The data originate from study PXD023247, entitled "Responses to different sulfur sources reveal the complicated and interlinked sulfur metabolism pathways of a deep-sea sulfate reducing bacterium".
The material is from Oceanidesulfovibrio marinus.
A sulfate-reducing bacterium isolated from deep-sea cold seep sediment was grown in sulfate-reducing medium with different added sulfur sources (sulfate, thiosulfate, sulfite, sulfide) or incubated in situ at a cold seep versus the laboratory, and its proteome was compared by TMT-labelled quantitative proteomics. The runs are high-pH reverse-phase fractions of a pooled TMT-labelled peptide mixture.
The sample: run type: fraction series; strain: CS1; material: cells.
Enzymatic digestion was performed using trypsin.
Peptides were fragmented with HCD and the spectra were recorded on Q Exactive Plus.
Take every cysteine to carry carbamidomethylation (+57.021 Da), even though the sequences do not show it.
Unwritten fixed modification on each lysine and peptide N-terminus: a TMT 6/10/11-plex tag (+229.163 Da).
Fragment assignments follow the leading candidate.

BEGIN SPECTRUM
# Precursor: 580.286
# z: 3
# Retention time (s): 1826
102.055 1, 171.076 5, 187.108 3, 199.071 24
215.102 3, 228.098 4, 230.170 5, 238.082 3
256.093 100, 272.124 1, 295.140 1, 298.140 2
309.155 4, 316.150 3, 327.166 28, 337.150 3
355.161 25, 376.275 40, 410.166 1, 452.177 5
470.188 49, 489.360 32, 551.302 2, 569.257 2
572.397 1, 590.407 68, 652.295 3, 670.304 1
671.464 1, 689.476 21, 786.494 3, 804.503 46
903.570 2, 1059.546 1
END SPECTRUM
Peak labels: intact tag at 230.170; b3 at 551.302; E immonium at 102.055
Sequence: ASYPFGM[Oxidation]LADEHR (prob. 60%)
Neutral mass: 1737.836 Da